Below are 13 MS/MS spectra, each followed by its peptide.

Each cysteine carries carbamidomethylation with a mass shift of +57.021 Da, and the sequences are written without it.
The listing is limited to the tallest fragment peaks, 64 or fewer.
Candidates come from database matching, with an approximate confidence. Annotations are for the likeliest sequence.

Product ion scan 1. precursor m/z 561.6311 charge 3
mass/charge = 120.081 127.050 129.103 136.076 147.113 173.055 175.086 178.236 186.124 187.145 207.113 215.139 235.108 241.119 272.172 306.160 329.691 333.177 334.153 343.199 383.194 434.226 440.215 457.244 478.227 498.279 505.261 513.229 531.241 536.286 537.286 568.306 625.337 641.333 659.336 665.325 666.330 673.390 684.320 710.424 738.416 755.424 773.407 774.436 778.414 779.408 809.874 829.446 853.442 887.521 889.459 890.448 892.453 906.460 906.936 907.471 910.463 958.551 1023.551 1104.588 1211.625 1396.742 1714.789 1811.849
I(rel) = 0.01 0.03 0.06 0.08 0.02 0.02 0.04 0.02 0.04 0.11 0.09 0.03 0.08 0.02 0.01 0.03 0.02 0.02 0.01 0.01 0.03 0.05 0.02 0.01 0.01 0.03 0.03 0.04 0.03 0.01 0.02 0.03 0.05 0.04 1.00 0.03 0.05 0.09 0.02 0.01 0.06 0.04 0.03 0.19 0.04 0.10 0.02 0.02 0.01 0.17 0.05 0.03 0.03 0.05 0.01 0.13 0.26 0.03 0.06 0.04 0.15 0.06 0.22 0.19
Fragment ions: y1 +K = 147.113 | y3 +GE = 333.177 | y4 +T = 434.226 | y5 +A = 505.261 | y7 +PG = 659.336 | y9 +GL = 829.446 | y13 = 1211.625 | y15 +GK = 1396.742 | y16++ +L = 755.424 | b2 +GD = 173.055 | b6 = 568.306 | b7 +G = 625.337 | b8 +L = 738.416 | b9 +D = 853.442 | b10 +G = 910.463 | b11 +L = 1023.551 | y1-H2O = 129.103 | y7-H2O = 641.333 | b10-H2O = 892.453 | a8 = 710.424 | internal GK = 186.124 | internal PGLD = 383.194 | internal PGLDG = 440.215 | internal PGATGE = 513.229
Likeliest peptide: GDLGKPGLDGLPGATGEK via the M+1 peak
Match probability: 99%
Modifications: none; Theoretical neutral mass: 1680.8683 Da; Matched intensity: 50%; Residues whose order the peaks leave open: G1-D2, G4-K5, P12-G13, G16-E17

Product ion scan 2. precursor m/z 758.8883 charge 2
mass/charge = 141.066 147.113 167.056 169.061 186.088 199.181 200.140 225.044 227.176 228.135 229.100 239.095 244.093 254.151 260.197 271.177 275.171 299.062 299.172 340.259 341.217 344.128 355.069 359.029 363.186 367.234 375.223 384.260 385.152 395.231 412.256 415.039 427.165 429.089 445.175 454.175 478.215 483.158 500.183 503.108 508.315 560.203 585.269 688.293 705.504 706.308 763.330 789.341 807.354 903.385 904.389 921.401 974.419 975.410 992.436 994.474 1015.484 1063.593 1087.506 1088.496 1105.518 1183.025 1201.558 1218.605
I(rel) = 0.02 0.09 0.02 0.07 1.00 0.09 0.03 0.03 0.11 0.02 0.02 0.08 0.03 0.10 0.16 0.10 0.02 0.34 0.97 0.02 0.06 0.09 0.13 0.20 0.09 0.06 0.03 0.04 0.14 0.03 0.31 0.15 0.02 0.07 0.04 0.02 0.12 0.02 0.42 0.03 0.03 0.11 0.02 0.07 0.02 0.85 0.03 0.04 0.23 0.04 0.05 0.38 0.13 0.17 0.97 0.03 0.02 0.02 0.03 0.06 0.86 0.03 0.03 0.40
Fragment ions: y1 +K = 147.113 | y3 +TD = 363.186 | y4 +D = 478.215 | y6 +PM = 706.308 | y7 +T = 807.354 | y8 +N = 921.401 | y9 +A = 992.436 | y10 +I = 1105.518 | y11 +L = 1218.605 | b2 +AN = 186.088 | b3 +I = 299.172 | b4 +L = 412.256 | y6-H2O = 688.293 | y7-H2O = 789.341 | y8-H2O = 903.385 | y9-H2O = 974.419 | y9-NH3 = 975.410 | y10-H2O = 1087.506 | y10-NH3 = 1088.496 | b2-NH3 = 169.061 | b4-NH3 = 395.231 | b5-NH3 = 508.315 | a3 = 271.177 | a4 = 384.260 | internal IL-CO = 199.181 | internal NI-CO = 200.140 | internal IL = 227.176 | internal NI = 228.135 | internal PM = 229.100 | internal ILI = 340.259 | internal NIL = 341.217 | internal PMD = 344.128 | internal TPMD = 445.175 | internal PMDTD = 560.203
Likeliest peptide: ANILIANTPMDTDK
Match probability: 99%
Modifications: none; Theoretical neutral mass: 1515.7603 Da; Matched intensity: 76%; Residues whose order the peaks leave open: A1-N2, P9-M10, T12-D13

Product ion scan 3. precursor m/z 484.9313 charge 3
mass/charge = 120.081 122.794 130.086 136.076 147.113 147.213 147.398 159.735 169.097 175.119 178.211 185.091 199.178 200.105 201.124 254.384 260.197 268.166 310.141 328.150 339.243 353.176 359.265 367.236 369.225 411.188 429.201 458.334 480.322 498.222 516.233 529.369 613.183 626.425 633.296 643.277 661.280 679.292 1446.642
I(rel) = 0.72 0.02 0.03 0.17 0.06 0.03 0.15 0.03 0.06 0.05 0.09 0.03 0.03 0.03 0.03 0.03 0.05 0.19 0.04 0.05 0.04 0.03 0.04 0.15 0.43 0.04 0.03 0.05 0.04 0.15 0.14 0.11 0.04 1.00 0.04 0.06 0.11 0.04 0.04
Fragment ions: y1 +K = 147.113 | y2 +L = 260.197 | y3 +V = 359.265 | y4 +V = 458.334 | y5 +A = 529.369 | y6 +P = 626.425 | b2 +SP = 185.091 | b5 +TET = 516.233 | b6 +Y = 679.292 | y1-NH3 = 130.086 | b5-H2O = 498.222 | b6-H2O = 661.280 | internal PA = 169.097 | internal PAV = 268.166 | internal PTE-H2O = 310.141 | internal PTE = 328.150 | internal PAVV = 367.236 | Imm-F = 120.081 | Imm-Y = 136.076
Likeliest peptide: SPTETYFPAVVLK via the M+1 peak
Match probability: 99%
Modifications: none; Theoretical neutral mass: 1450.7708 Da; Matched intensity: 71%; Residues whose order the peaks leave open: S1-P2, T3-T5

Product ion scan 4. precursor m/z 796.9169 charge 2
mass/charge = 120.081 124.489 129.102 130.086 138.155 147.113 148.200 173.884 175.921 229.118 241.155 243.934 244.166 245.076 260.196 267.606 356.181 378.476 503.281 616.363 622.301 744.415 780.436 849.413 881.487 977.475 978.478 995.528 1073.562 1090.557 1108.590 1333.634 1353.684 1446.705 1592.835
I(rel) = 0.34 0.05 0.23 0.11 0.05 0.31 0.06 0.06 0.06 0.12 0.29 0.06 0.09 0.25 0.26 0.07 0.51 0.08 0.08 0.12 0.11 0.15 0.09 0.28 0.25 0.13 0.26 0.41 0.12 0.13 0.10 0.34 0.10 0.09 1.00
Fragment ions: y1 +K = 147.113 | y2 +L = 260.196 | y4 +NE = 503.281 | y5 +I = 616.363 | y6 +Q = 744.415 | y7 +H = 881.487 | y8 +N = 995.528 | y9 +L = 1108.590 | b2 +(fo)-VI = 241.155 | b3 +D = 356.181 | b7 = 849.413 | b8 +Q = 977.475 | b9 +I = 1090.557 | b11 +NE = 1333.634 | b12 +L = 1446.705 | y1-H2O = 129.102 | y1-NH3 = 130.086 | internal ID = 229.118 | internal DE = 245.076
Likeliest peptide: (fo)-VIDELNHQINELK
Match probability: 85%
Modifications: formylation on the N-terminus; Theoretical neutral mass: 1591.8206 Da; Matched intensity: 62%; Residues whose order the peaks leave open: V1-I2, N10-E11

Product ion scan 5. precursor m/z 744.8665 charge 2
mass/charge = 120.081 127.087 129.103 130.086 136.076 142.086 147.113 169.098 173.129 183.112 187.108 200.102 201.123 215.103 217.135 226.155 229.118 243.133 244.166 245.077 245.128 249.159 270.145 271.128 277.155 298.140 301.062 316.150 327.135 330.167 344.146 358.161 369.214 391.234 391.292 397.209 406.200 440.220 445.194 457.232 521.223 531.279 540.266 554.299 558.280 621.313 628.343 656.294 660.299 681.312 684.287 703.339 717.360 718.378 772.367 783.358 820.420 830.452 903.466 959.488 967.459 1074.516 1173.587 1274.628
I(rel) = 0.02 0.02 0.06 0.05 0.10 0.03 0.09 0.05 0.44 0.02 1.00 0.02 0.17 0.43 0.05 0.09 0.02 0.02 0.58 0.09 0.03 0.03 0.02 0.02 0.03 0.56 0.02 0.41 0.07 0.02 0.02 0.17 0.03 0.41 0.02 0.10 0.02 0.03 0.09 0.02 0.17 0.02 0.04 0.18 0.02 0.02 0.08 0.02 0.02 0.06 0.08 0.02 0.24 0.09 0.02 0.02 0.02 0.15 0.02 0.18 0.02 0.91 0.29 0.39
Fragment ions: y1 +K = 147.113 | y2 +P = 244.166 | y3 +F = 391.234 | y4 +Y = 554.299 | y5 +Y = 717.360 | y6 +I = 830.452 | y7 +E = 959.488 | y8 +D = 1074.516 | y9 +V = 1173.587 | y10 +T = 1274.628 | b2 +DV = 215.103 | b3 +T = 316.150 | b7 = 772.367 | y1-H2O = 129.103 | y1-NH3 = 130.086 | y2-H2O = 226.155 | b3-H2O = 298.140 | b4-H2O = 397.209 | a2 = 187.108 | internal VT-CO = 173.129 | internal VT-H2O = 183.112 | internal VT = 201.123 | internal FP-CO = 217.135 | internal EI = 243.133 | internal DE = 245.077 | internal FP = 245.128 | internal IY-CO = 249.159 | internal IY = 277.155 | internal YY = 327.135 | internal VDE = 344.146 | internal DEI = 358.161 | internal EIY = 406.200 | internal IYY = 440.220 | internal TVDE = 445.194 | internal VDEI = 457.232 | internal DEIY = 521.223 | Imm-F = 120.081 | Imm-Y = 136.076
Likeliest peptide: DVTVDEIYYFPK
Match probability: 99%
Modifications: none; Theoretical neutral mass: 1487.7184 Da; Matched intensity: 91%; Residues whose order the peaks leave open: D1-V2

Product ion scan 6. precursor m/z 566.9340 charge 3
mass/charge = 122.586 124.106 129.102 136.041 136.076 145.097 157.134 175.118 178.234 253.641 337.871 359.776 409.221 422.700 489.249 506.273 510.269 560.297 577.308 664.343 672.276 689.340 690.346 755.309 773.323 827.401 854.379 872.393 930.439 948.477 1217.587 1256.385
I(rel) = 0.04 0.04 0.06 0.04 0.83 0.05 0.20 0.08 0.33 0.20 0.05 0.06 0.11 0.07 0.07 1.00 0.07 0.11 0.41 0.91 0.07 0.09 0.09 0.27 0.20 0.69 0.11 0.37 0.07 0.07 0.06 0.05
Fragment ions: y1 +R = 175.118 | y3 +YA = 409.221 | y4 +P = 506.273 | y4++ = 253.641 | y5 +A = 577.308 | y6 +S = 664.343 | y7 +Y = 827.401 | b6 = 672.276 | b7 +T = 773.323 | b8 +V = 872.393 | y4-NH3 = 489.249 | b7-H2O = 755.309 | b8-H2O = 854.379 | Imm-Y = 136.076
Likeliest peptide: GYQHN(deam)ATVYSAPYAR
Match probability: 85%
Alternative assignments: GYQ(deam)HNATVYSAPYAR (prob. 10%)
Modifications: deamidation on N5; Theoretical neutral mass: 1697.7798 Da; Matched intensity: 77%; Residues whose order the peaks leave open: G1-A6, Y13-A14

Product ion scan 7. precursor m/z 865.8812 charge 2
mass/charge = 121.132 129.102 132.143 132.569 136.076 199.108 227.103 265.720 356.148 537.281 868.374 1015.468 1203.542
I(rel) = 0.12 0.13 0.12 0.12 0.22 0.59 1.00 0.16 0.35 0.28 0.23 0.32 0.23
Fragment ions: y4 = 537.281 | y7 +SED = 868.374 | y8 +F = 1015.468 | y10 +TS = 1203.542 | b2 +PE = 227.103 | b3 +E = 356.148 | y1-H2O = 129.102 | a2 = 199.108
Likeliest peptide: PEETATSFSEDGWFK
Match probability: 90%
Modifications: none; Theoretical neutral mass: 1729.7471 Da; Matched intensity: 81%; Residues whose order the peaks leave open: P1-E2, T4-A5, T6-S7, S9-D11, G12-K15

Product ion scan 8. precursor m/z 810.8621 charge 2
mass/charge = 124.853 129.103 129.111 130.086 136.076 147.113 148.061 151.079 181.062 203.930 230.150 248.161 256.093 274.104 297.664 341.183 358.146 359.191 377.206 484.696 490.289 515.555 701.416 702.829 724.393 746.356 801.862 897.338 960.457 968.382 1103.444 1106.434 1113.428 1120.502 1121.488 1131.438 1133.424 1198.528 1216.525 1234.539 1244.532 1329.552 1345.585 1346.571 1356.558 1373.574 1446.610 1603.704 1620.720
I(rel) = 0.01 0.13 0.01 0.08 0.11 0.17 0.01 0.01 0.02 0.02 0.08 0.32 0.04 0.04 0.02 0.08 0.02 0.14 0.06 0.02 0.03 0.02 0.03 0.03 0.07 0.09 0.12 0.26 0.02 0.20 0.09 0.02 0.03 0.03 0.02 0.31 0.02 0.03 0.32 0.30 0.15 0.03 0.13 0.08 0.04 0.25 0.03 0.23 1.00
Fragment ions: y1 +K = 147.113 | y2 +T = 248.161 | y3 +E = 377.206 | y4 +L = 490.289 | y6 +AY = 724.393 | y8 +VD(na) = 960.457 | y9 +C = 1120.502 | y10 +N = 1234.539 | y12++ +GI = 702.829 | y13++ +S = 746.356 | b3 +ESG = 274.104 | b8 = 897.338 | b9 +A = 968.382 | b10 +Y = 1131.438 | b11 +L = 1244.532 | b12 +E = 1373.574 | y1-H2O = 129.103 | y1-NH3 = 130.086 | y2-H2O = 230.150 | y3-H2O = 359.191 | y10-H2O = 1216.525 | b3-H2O = 256.093 | b10-H2O = 1113.428 | b12-NH3 = 1356.558 | a10 = 1103.444 | a12 = 1345.585 | precursor-H2O++ = 801.862 | precursor = 1620.720 | Imm-Y = 136.076
Likeliest peptide: ESGINCVDAYLETK, carrying a sodium ion in place of a proton (+21.982 Da) at an undetermined site
Match probability: 90%

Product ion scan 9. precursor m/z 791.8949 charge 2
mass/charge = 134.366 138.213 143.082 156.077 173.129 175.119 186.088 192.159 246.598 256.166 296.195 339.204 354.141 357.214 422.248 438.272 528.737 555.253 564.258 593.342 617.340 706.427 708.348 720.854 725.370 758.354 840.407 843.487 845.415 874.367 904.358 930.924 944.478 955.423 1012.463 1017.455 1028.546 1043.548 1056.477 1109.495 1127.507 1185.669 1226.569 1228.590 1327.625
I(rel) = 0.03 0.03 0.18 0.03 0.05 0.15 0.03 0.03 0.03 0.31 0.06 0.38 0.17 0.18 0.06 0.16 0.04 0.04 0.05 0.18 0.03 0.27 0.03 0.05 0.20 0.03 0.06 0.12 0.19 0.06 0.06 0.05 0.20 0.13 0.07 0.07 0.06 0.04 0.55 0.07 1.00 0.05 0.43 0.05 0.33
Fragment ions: y1 +R = 175.119 | y6 = 725.370 | y7 +D = 840.407 | y8 +D = 955.423 | y9 +T = 1056.477 | y9++ = 528.737 | y10 +A = 1127.507 | y10++ = 564.258 | y11 +V = 1226.569 | y12 +T = 1327.625 | y13++ +L = 720.854 | b1 +(carb)-V = 143.082 | b2 +L = 256.166 | b3 +T = 357.214 | y6-NH3 = 708.348 | y10-H2O = 1109.495 | y10-H2O++ = 555.253 | b3-H2O = 339.204 | b4-H2O = 438.272
Likeliest peptide: (carb)-VLTVATDDNHGLER
Match probability: 85%
Modifications: carbamylation on the N-terminus; Theoretical neutral mass: 1581.7747 Da; Matched intensity: 68%; Residues whose order the peaks leave open: N9-E13

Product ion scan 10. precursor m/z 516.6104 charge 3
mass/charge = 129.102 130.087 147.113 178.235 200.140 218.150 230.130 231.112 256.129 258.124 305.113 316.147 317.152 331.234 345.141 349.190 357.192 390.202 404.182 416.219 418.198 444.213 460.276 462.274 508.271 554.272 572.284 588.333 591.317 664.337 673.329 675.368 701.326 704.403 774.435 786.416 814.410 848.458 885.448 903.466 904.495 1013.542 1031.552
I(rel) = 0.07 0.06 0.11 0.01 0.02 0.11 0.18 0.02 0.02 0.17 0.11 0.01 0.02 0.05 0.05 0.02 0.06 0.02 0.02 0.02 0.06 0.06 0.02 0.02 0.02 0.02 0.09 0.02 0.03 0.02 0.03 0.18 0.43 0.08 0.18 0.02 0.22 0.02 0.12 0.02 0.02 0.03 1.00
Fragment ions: y1 +K = 147.113 | y3 +AM = 349.190 | y4 +I = 462.274 | y5 +E = 591.317 | y6 +L = 704.403 | b3 +TQD = 345.141 | b4 +V = 444.213 | y1-H2O = 129.102 | y1-NH3 = 130.087
Likeliest peptide: TQDVAQTVLEIAMK via the M+1 peak
Match probability: 85%
Modifications: none; Theoretical neutral mass: 1545.8072 Da; Matched intensity: 13%; Residues whose order the peaks leave open: T1-D3, A5-V8, A12-M13

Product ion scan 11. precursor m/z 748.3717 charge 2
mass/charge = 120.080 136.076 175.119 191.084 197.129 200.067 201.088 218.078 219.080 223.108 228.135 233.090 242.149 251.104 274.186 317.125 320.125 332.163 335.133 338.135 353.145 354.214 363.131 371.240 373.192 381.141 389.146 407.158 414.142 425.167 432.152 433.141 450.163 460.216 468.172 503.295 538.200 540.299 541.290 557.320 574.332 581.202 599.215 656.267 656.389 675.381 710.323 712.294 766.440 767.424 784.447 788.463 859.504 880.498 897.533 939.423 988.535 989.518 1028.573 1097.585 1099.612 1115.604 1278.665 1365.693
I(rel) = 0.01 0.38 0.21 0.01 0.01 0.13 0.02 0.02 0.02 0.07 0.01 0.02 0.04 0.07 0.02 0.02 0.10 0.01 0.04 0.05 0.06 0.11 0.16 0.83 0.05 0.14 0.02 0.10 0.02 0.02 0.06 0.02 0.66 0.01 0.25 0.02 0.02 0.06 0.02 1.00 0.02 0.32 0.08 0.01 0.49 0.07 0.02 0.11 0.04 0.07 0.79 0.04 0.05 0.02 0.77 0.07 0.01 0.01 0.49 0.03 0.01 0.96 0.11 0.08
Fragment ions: y1 +R = 175.119 | y2 +V = 274.186 | y3 +P = 371.240 | y4 +W = 557.320 | y5 +V = 656.389 | y6 +Q = 784.447 | y7 +L = 897.533 | y8 +M = 1028.573 | y9 +S = 1115.604 | y10 +Y = 1278.665 | y11 +S = 1365.693 | b2 +(carb)-SS = 218.078 | b3 +Y = 381.141 | b4 +S = 468.172 | b5 +M = 599.215 | b6 +L = 712.294 | b8 +QV = 939.423 | y3-NH3 = 354.214 | y6-NH3 = 767.424 | y7-NH3 = 880.498 | y9-H2O = 1097.585 | b2-H2O = 200.067 | b3-H2O = 363.131 | b4-H2O = 450.163 | b5-H2O = 581.202 | a3 = 353.145 | internal SM-CO = 191.084 | internal PV = 197.129 | internal SM = 219.080 | internal SY-CO = 223.108 | internal QV = 228.135 | internal SY-H2O = 233.090 | internal LQ = 242.149 | internal SY = 251.104 | internal SYS-H2O = 320.125 | internal SML = 332.163 | internal SYS = 338.135 | internal MLQ = 373.192 | Imm-Y = 136.076
Likeliest peptide: (carb)-SSYSMLQVWPVR
Match probability: 90%
Modifications: carbamylation on the N-terminus; Theoretical neutral mass: 1494.7289 Da; Matched intensity: 92%; Residues whose order the peaks leave open: none

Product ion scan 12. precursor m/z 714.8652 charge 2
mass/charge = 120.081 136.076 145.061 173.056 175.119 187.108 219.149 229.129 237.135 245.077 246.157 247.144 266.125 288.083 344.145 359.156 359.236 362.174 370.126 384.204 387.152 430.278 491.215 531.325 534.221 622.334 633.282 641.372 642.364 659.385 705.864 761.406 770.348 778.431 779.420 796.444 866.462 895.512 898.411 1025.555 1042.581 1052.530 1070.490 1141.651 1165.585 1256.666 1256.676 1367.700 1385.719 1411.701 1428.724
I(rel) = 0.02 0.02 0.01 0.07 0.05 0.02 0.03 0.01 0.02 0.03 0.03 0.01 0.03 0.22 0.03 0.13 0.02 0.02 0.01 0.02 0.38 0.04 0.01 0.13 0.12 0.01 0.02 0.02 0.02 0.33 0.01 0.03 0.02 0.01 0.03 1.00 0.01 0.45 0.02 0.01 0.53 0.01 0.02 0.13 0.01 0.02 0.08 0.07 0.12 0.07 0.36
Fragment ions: y1 +R = 175.119 | y2 +A = 246.157 | y4 +AI = 430.278 | y5 +T = 531.325 | y6 +Q = 659.385 | y7 +H = 796.444 | y8 +V = 895.512 | y9 +F = 1042.581 | y10 +V = 1141.651 | y11 +D = 1256.676 | b1 +(carb)-E = 173.056 | b2 +D = 288.083 | b3 +V = 387.152 | b4 +F = 534.221 | b5 +V = 633.282 | b6 +H = 770.348 | b7 +Q = 898.411 | b9 +TA = 1070.490 | y2-NH3 = 229.129 | y6-H2O = 641.372 | y6-NH3 = 642.364 | y7-H2O = 778.431 | y7-NH3 = 779.420 | y9-NH3 = 1025.555 | a1 = 145.061 | a3 = 359.156 | precursor-H2O++ = 705.864 | precursor = 1428.724 | internal VF-CO = 219.149 | internal VH = 237.135 | internal VF = 247.144 | internal HQ = 266.125 | internal DVF = 362.174 | internal FVH = 384.204 | Imm-F = 120.081
Likeliest peptide: (carb)-EDVFVHQTAIAR
Match probability: 90%
Modifications: carbamylation on the N-terminus; Theoretical neutral mass: 1427.7157 Da; Matched intensity: 90%; Residues whose order the peaks leave open: none

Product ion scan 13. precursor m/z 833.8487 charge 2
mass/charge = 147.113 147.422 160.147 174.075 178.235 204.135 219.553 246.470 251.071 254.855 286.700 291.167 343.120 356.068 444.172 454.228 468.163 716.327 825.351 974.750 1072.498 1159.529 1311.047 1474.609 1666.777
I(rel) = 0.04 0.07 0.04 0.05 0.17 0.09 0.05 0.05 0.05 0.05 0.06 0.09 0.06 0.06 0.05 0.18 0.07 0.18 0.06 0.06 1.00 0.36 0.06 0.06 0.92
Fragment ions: y1 +K = 147.113 | y2 +G = 204.135 | y3 +S = 291.167 | y4 +Y = 454.228 | y6 +FD = 716.327 | y10 = 1072.498 | y11 +S = 1159.529 | b5-CH4SO = 444.172
Likeliest peptide: SN(deam)GTM(ox)SPSTAFDYSGK
Match probability: 90%
Modifications: deamidation on N2 and oxidation on M5; Theoretical neutral mass: 1665.6828 Da; Matched intensity: 51%; Residues whose order the peaks leave open: S1-M5, P7-A10, F11-D12

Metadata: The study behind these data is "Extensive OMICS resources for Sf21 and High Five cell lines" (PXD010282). The study's record names Spodoptera frugiperda and Trichoplusia ni. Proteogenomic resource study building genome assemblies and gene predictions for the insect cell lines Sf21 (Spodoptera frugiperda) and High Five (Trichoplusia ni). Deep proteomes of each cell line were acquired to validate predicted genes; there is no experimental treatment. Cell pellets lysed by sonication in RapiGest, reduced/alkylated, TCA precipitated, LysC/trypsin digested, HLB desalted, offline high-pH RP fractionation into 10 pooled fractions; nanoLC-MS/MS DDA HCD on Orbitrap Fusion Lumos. Digestion enzyme: trypsin. Where isotope peaks gave a fragment's charge, it was converted to its singly charged m/z.